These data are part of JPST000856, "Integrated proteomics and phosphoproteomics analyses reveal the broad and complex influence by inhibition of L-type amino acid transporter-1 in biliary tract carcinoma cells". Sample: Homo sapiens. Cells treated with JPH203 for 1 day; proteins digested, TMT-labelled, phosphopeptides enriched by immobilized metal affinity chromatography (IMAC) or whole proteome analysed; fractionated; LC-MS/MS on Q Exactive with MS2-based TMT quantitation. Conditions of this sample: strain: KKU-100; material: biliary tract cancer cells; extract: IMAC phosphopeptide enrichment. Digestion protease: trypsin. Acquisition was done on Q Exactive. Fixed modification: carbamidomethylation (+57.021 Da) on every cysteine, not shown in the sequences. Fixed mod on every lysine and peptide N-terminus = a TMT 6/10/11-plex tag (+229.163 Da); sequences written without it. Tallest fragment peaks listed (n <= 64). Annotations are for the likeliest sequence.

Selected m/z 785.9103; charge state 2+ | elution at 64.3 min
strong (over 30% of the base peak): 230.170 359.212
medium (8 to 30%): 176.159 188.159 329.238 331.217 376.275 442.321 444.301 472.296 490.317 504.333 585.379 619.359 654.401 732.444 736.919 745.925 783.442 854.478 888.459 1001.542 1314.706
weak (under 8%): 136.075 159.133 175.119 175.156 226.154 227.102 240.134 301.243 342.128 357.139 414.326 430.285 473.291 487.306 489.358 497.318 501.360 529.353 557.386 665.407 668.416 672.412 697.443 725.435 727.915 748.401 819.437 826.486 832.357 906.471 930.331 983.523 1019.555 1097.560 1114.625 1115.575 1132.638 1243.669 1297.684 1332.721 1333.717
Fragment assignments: y1 +K 376.275 | y2 +N 490.317 | y3 +E 619.359 | y4 +E 748.401 | y5 +A 819.437 | b1 +E 359.212 | b2 +L 472.296 | b3 +L 585.379 | y2-17 473.291 | y6-98 888.459 | y7-98 1001.542 | y8-98 1114.625 | b4-98 654.401 | b5-98 725.435 | b6-98 854.478 | b7-98 983.523 | b8-98 1097.560 | a1 331.217 | a2 444.301 | a3 557.386 | precursor-98(2+) 736.919 | intact tag 230.170
Leading candidate: ELLS(ph)AEENK
How sure: almost certain
Monoisotopic mass: 1569.8057 Da | Mass error: +0.2 ppm | Matched intensity: 59% | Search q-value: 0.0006 | Source protein: SAFB-like transcription modulator (SLTM, Q9NWH9) | Location: 141-149 | Taxon: Homo sapiens | Measured neutral mass: 1569.806 Da | Order taken from the database: none